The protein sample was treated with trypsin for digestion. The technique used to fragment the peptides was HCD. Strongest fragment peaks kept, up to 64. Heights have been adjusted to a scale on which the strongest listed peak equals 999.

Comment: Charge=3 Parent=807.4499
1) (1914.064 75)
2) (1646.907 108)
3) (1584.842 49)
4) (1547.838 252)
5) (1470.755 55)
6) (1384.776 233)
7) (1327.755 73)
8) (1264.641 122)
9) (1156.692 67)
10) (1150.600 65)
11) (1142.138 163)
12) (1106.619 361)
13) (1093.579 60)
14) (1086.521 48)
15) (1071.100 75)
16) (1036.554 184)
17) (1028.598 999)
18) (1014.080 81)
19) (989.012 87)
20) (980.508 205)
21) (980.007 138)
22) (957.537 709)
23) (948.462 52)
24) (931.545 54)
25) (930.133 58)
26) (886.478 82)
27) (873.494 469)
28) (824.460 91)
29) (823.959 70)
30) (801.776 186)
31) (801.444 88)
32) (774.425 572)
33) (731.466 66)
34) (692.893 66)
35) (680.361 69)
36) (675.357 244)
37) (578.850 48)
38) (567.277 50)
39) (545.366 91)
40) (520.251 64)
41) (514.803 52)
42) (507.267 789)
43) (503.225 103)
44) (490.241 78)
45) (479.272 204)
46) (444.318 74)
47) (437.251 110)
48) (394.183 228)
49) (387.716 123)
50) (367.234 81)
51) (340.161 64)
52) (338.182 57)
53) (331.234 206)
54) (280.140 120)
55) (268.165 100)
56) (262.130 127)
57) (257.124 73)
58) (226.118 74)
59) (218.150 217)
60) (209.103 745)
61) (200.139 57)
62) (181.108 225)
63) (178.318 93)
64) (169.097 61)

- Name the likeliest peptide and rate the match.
  HAANIPAVVYGGNKPAESVTILAK
Reliability: 0.99

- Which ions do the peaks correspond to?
  internal PA	169.097
a2	181.108
y2-H2O	200.139
b2	209.103
y2	218.150
internal AAN	257.124
b3-H2O	262.130
internal PAV	268.165
b3	280.140
y3	331.234
b7^2	338.182
internal PAVV	367.234
b8^2	387.716
b4	394.183
b9^2	437.251
y4	444.318
a5	479.272
b5-NH3	490.241
b5	507.267
y10^2	514.803
y5	545.366
y11^2	578.850
b7	675.357
y14^2	692.893
y7	731.466
b8	774.425
prec-H2O^3	801.444
prec-NH3^3	801.776
y16^2	823.959
y16^2 M+1	824.460
b9	873.494
y9	931.545
y19^2	957.537
b20-H2O^2	980.007
b20-NH3^2	980.508
b20^2	989.012
y20^2	1014.080
y10	1028.598
b10	1036.554
y21^2	1071.100
b11	1093.579
y22^2	1106.619
y23^2	1142.138
b12	1150.600
y11	1156.692
b13	1264.641
y13	1327.755
y14	1384.776
y15	1547.838
y16	1646.907
y19	1914.064

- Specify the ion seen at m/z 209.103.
  You are looking at b2 at m/z 209.103, which corresponds to the first 2 residues (HA), charge 1+.

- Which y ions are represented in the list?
  y2, y3, y4, y5, y7, y9, y10, y11, y13, y14, y15, y16, y19, y20, y21, y22 and y23.

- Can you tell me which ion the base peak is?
  m/z 1028.598, ion y10, the last 10 residues (PAESVTILAK), charge 1+.

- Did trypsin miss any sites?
  No missed sites.